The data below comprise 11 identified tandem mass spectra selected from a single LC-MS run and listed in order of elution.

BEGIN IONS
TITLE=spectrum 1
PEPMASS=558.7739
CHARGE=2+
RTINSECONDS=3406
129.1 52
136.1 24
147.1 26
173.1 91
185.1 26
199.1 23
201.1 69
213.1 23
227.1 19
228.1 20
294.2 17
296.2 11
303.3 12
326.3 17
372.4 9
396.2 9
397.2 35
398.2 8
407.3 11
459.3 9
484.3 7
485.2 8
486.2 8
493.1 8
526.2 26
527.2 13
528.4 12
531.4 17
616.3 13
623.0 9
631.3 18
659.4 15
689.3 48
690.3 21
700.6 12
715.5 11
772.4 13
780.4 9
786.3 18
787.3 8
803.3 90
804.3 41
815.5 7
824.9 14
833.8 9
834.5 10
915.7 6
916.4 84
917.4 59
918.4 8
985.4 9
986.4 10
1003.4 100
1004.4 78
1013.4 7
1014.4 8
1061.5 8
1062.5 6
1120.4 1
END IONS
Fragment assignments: 147.1: y1 +K | 294.2: y2 +F | 397.2: y3 +C | 526.2: y4 +E | 689.3: y5 +Y | 803.3: y6 +N | 916.4: y7 +L | 1003.4: y8 +S | 201.1: b2 +LS | 129.1: y1-18 | 786.3: y6-17 | 985.4: y8-18 | 986.4: y8-17 | 493.1: y8-18^2 | 296.2: b3-18 | 173.1: a2 | 136.1: imm Y | 398.2: y3 iso1 | 690.3: y5 iso1 | 787.3: y6-17 iso1 | 804.3: y6 iso1 | 917.4: y7 iso1 | 1004.4: y8 iso1
Top hit: LSLNYECFK
Probability: 0.90
Species: Homo sapiens

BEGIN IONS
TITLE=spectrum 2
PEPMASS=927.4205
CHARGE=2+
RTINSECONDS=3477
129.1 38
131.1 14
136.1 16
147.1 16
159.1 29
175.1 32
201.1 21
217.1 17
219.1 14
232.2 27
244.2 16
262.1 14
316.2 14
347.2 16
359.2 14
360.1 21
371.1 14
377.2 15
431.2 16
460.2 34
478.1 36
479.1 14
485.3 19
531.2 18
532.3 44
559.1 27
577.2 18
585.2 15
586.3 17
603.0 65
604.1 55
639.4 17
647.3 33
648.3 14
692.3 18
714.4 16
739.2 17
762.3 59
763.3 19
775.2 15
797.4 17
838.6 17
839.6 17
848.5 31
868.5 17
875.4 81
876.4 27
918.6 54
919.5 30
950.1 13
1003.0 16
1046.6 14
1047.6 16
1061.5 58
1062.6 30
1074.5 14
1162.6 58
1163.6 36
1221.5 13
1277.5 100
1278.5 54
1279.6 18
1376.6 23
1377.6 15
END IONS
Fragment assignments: 175.1: y1 +R | 232.2: y2 +G | 431.2: y4 +AK | 532.3: y5 +T | 647.3: y6 +D | 762.3: y7 +D | 875.4: y8 +L | 1061.5: y9 +W | 531.2: y9^2 | 1162.6: y10 +T | 1277.5: y11 +D | 639.4: y11^2 | 1376.6: y12 +V | 797.4: y14^2 +DT | 848.5: y15^2 +C | 262.1: b3 +SAC | 377.2: b4 +D | 478.1: b5 +T | 577.2: b6 +V | 692.3: b7 +D | 244.2: b3-18 | 359.2: b4-18 | 460.2: b5-18 | 559.1: b6-18 | 775.2: b8-18 | 1074.5: b10-18 | 131.1: a2 | 360.1: y3 or b4-17 | 918.6: prec-18^2 | 479.1: b5 iso1 | 648.3: y6 iso1 | 763.3: y7 iso1 | 876.4: y8 iso1 | 1062.6: y9 iso1 | 1163.6: y10 iso1 | 1278.5: y11 iso1 | 1377.6: y12 iso1
Top hit: SACDTVDTWLDDTAKGR
Probability: 0.90
Species: Homo sapiens

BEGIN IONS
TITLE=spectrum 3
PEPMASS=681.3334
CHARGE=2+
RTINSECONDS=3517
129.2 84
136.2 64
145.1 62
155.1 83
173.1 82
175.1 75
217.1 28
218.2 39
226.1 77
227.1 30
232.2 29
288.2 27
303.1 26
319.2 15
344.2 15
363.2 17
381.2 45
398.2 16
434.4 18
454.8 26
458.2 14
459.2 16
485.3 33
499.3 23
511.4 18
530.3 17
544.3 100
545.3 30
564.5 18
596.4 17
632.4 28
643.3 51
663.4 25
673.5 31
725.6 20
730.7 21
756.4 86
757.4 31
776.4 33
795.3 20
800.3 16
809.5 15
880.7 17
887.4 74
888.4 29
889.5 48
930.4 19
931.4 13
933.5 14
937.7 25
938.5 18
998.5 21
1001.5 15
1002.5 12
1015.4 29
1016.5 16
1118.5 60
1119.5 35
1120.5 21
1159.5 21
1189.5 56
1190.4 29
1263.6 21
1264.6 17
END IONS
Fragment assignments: 218.2: y2 +AK | 381.2: y3 +Y | 544.3: y4 +Y | 643.3: y5 +V | 756.4: y6 +L | 887.4: y7 +M | 1015.4: y8 +Q | 1118.5: y9 +C | 1189.5: y10 +A | 173.1: b2 +AT | 129.2: y1-18 | 363.2: y3-18 | 998.5: y8-17 | 155.1: b2-18 | 226.1: b3-18 | 458.2: b5-17 | 800.3: b8-18 | 145.1: a2 | 319.2: a4 | 136.2: imm Y | 545.3: y4 iso1 | 757.4: y6 iso1 | 888.4: y7 iso1 | 1016.5: y8 iso1 | 1119.5: y9 iso1 | 1190.4: y10 iso1
Top hit: ATACQMLVYYAK
Probability: 0.90
Species: Homo sapiens

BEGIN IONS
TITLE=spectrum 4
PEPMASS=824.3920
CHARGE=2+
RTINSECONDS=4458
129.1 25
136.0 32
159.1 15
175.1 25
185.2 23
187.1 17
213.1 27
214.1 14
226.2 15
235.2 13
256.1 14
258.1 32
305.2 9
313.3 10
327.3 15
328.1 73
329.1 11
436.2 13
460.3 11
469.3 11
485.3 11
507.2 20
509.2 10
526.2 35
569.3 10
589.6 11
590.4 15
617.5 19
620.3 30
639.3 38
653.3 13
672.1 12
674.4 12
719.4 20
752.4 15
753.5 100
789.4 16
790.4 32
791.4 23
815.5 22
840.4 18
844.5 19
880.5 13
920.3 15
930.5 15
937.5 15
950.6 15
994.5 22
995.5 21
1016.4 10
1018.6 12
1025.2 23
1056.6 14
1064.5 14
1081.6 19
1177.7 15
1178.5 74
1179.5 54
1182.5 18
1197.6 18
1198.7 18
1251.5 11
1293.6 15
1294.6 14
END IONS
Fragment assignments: 175.1: y1 +R | 436.2: y4 +SCA | 507.2: y5 +A | 620.3: y6 +L | 719.4: y7 +V | 790.4: y8 +A | 937.5: y9 +F | 469.3: y9^2 | 994.5: y10 +G | 1081.6: y11 +S | 1178.5: y12 +P | 1293.6: y13 +D | 753.5: y15^2 +PD | 1064.5: y11-17 | 840.4: b9-18 | 815.5: prec-18^2 | 1179.5: y12 iso1 | 1294.6: y13 iso1
Top hit: AAPDDPSGFAVLASCAR
Probability: 0.90
Species: Homo sapiens

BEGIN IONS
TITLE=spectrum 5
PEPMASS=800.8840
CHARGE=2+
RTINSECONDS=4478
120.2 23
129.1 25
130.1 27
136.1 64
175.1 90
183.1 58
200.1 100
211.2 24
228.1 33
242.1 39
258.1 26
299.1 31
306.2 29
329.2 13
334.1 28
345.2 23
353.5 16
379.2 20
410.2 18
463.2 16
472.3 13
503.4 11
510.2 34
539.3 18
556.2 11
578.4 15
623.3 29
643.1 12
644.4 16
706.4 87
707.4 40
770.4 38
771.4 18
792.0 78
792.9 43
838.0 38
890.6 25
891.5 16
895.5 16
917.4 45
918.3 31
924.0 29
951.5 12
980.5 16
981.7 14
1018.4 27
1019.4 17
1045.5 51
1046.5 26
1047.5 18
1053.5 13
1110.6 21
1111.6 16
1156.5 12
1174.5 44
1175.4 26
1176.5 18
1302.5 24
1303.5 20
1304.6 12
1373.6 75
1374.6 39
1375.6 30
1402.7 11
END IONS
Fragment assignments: 175.1: y1 +R | 379.2: y3 +CT | 510.2: y4 +M | 623.3: y5 +L | 770.4: y6 +F | 917.4: y7 +F | 1045.5: y8 +Q | 1174.5: y9 +E | 1302.5: y10 +Q | 1373.6: y11 +A | 228.1: b2 +QV | 299.1: b3 +A | 556.2: b5 +QE | 258.1: y2-18 | 1156.5: y9-18 | 211.2: b2-17 | 410.2: b4-17 | 539.3: b5-17 | 200.1: a2 | 792.0: prec-18^2 | 120.2: imm F | 771.4: y6 iso1 | 918.3: y7 iso1 | 1046.5: y8 iso1 | 1175.4: y9 iso1 | 1303.5: y10 iso1 | 1374.6: y11 iso1
Top hit: QVAQEQFFLMCTR
Probability: 0.90
Species: Homo sapiens

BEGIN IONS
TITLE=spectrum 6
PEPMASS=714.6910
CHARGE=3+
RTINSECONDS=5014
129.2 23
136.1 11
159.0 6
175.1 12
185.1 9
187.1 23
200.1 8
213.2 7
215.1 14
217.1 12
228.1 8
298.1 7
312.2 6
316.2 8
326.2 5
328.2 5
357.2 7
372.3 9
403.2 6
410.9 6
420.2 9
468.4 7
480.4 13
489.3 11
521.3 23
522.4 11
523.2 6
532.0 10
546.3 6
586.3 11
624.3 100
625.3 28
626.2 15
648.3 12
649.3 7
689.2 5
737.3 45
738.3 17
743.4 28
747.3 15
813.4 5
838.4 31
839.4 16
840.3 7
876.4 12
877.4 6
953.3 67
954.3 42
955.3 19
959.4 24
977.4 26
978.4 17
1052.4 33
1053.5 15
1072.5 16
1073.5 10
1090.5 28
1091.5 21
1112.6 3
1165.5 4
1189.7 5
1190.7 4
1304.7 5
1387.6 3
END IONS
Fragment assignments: 175.1: y1 +R | 420.2: y3 +NM | 521.3: y4 +T | 624.3: y5 +C | 737.3: y6 +L | 838.4: y7 +T | 953.3: y8 +D | 1052.4: y9 +V | 1165.5: y10 +I | 228.1: b2 +VK | 357.2: b3 +E | 648.3: b5 +YQ | 747.3: b6 +V | 876.4: b7 +E | 977.4: b8 +T | 489.3: b8^2 | 1090.5: b9 +I | 1189.7: b10 +V | 1304.7: b11 +D | 403.2: y3-17 | 689.2: y12-18^2 | 959.4: b8-18 | 1072.5: b9-18 | 586.3: b10-18^2 | 1387.6: b12-18 | 200.1: a2 | 136.1: imm Y | 625.3: y5 iso1 | 738.3: y6 iso1 | 839.4: y7 iso1 | 877.4: b7 iso1 | 954.3: y8 iso1 | 978.4: b8 iso1 | 1053.5: y9 iso1 | 1073.5: b9-18 iso1 | 1091.5: b9 iso1 | 1190.7: b10 iso1
Top hit: VKEYQVETIVDTLCTNMR
Probability: 0.90
Species: Homo sapiens

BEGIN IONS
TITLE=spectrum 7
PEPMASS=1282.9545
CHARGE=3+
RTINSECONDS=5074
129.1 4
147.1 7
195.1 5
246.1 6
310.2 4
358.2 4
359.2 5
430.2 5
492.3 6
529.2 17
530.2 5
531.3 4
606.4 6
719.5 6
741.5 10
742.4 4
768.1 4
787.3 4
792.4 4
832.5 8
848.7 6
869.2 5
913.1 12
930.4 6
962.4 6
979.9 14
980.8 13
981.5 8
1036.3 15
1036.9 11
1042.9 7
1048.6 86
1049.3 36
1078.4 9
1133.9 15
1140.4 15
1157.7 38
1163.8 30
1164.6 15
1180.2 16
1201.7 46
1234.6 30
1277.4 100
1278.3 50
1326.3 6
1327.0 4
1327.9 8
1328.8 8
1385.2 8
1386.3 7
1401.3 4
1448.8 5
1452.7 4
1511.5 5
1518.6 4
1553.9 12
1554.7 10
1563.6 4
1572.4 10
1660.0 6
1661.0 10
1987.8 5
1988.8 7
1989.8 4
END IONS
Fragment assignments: 147.1: y1 +K | 246.1: y2 +V | 359.2: y3 +L | 430.2: y4 +A | 741.5: y7 +PLT | 848.7: y15^2 | 913.1: y16^2 +E | 1385.2: y24^2 | 1511.5: y26^2 +HD | 1660.0: y29^2 +PTV | 529.2: b4 | 1078.4: b9 | 768.1: b13^2 | 1401.3: b23^2 | 1452.7: b24^2 +C | 1518.6: b25^2 +M | 1553.9: b26^2 +A | 1163.8: b30^3 | 1201.7: b31^3 +L | 129.1: y1-18 | 1133.9: b29-18^3 | 1036.3: y18^2 or b26^3 | 1234.6: b32^3 or y32-17^3 | 1327.9: y23^2 or b22-18^2 | 530.2: b4 iso1 | 742.4: y7 iso1
Top hit: EQRDPTVHDDVLELEMDELNRHECMAPLTALVK
Probability: 0.90
Species: Homo sapiens

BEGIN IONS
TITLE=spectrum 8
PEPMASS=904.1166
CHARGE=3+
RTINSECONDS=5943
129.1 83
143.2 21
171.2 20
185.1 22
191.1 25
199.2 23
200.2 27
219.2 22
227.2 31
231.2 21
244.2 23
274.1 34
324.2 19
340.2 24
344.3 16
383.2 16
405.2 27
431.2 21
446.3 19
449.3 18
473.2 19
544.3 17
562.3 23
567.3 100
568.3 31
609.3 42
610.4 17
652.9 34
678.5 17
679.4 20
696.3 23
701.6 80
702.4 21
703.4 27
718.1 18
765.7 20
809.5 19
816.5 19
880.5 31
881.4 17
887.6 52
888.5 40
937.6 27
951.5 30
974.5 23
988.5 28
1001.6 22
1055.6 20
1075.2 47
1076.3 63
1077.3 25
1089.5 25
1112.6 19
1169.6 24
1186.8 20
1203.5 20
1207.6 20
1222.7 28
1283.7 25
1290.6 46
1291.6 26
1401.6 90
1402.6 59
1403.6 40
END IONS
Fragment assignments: 446.3: y4 | 609.3: y5 +Y | 1207.6: y11 | 652.9: y12^2 +P | 1401.6: y13 +P | 701.6: y13^2 | 765.7: y14^2 +K | 937.6: y18^2 | 1001.6: y19^2 +Q | 1075.2: y20^2 +F | 880.5: y24^3 | 219.2: b2 +AF | 449.3: b4 +TE | 562.3: b5 +L | 244.2: y2-18 | 431.2: b4-18 | 544.3: b5-18 | 191.1: a2 | 809.5: a7 or y7-18 | 610.4: y5 iso1 | 1402.6: y13 iso1
Top hit: AFTELFQVACAKPPPLGLCDYPSSR
Probability: 0.90
Species: Homo sapiens

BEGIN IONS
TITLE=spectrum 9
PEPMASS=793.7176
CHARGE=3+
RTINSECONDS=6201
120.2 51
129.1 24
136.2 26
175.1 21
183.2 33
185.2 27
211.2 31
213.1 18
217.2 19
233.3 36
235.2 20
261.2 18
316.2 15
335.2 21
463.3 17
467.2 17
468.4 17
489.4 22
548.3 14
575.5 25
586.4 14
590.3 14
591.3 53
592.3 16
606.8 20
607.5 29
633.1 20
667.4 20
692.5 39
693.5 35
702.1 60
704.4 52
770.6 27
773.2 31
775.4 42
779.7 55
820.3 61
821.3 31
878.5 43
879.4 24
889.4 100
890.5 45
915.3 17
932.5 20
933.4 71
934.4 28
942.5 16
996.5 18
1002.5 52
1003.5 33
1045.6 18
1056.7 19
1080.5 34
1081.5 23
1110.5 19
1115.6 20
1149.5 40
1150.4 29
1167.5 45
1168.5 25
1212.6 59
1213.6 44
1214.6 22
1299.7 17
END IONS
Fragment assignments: 175.1: y1 +R | 335.2: y3 +GC | 463.3: y4 +Q | 591.3: y5 +Q | 704.4: y6 +I | 775.4: y7 +A | 889.4: y8 +N | 1002.5: y9 +L | 1115.6: y10 +L | 1212.6: y11 +P | 606.8: y11^2 | 1299.7: y12 +S | 820.3: b7 | 933.4: b8 +L | 467.2: b8^2 | 1080.5: b9 +F | 1167.5: b10 +S | 633.1: b11^2 +P | 261.2: y2-17 | 915.3: b8-18 | 575.5: b10-18^2 | 120.2: imm F | 136.2: imm Y | 592.3: y5 iso1 | 821.3: b7 iso1 | 890.5: y8 iso1 | 934.4: b8 iso1 | 1003.5: y9 iso1 | 1081.5: b9 iso1 | 1168.5: b10 iso1 | 1213.6: y11 iso1
Top hit: HSTYDTDLFSPLLNAIQQGCR
Probability: 0.90
Species: Homo sapiens

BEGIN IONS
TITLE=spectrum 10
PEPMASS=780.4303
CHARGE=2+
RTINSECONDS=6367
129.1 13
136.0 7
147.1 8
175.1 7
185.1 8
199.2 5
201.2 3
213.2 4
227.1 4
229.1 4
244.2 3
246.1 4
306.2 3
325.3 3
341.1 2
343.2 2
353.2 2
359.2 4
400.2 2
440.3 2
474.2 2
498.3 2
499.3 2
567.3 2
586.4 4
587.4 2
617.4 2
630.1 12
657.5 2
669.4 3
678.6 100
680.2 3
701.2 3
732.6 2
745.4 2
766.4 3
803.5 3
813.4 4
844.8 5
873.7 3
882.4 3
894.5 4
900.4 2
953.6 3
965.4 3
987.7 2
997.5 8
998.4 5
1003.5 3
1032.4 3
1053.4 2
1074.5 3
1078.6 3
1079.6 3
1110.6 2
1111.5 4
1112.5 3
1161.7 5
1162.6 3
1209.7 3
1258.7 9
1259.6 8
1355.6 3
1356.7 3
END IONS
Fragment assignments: 147.1: y1 +K | 246.1: y2 +V | 359.2: y3 +L | 474.2: y4 +D | 803.5: y7 +CLL | 1003.5: y9 +SL | 1074.5: y10 +A | 1161.7: y11 +S | 1258.7: y12 +P | 630.1: y12^2 | 1355.6: y13 +P | 678.6: y13^2 | 129.1: y1-18 | 229.1: y2-17 | 1162.6: y11 iso1 | 1259.6: y12 iso1 | 1356.7: y13 iso1
Top hit: GFPPSASLCLLDLVK
Probability: 0.90
Species: Homo sapiens

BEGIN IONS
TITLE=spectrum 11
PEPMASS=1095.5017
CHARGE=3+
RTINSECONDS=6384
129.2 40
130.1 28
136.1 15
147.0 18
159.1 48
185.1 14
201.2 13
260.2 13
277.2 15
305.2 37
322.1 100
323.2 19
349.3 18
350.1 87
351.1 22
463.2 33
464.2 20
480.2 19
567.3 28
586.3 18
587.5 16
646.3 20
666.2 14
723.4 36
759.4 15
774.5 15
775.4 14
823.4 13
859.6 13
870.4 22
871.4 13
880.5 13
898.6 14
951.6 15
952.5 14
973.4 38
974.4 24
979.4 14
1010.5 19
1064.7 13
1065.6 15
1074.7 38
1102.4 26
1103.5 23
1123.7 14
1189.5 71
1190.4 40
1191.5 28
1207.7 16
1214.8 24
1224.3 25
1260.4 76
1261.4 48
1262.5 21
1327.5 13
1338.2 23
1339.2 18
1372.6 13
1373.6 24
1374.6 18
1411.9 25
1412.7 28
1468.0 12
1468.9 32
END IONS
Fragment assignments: 147.0: y1 +K | 349.3: y3 +TT | 480.2: y4 +M | 305.2: y5^2 +E | 666.2: y6 +G | 723.4: y7 +G | 870.4: y8 +F | 973.4: y9 +C | 1102.4: y10 +E | 1189.5: y11 +S | 1260.4: y12 +A | 1373.6: y13 +L | 1123.7: y21^2 | 1338.2: y25^2 | 1411.9: y26^2 +F | 979.4: y27^3 +L | 350.1: b2 +WY | 463.2: b3 +L | 1468.9: b26^2 | 322.1: a2 | 136.1: imm Y | 159.1: imm W | 351.1: b2 iso1 | 871.4: y8 iso1 | 974.4: y9 iso1 | 1103.5: y10 iso1 | 1190.4: y11 iso1 | 1261.4: y12 iso1 | 1374.6: y13 iso1
Top hit: WYLFNDAEVKPFDSAQLASECFGGEMTTK
Probability: 0.90
Species: Homo sapiens

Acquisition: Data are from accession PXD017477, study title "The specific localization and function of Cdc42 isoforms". The material is from Homo sapiens. The study asks whether the two splice isoforms of CDC42, the ubiquitous (CDC42u) and the brain isoform (CDC42b), bind different partners. GFP-tagged constitutively active forms of each isoform, and a GFP-only control, were expressed in HEK cells and pulled down with GFP-Trap beads. Co-precipitated proteins were identified by LC-MS/MS with 4 replicates per condition. The sample: strain: HEK; material: cell lysate; extract: GFP-Trap immunoprecipitation, on-bead trypsin/LysC digest; time: 2 days after transfection. The peptides result from digestion with trypsin. Precursors were fragmented using HCD; instrument: Orbitrap Fusion. Fragment masses are of low resolution, good to about 0.5 m/z.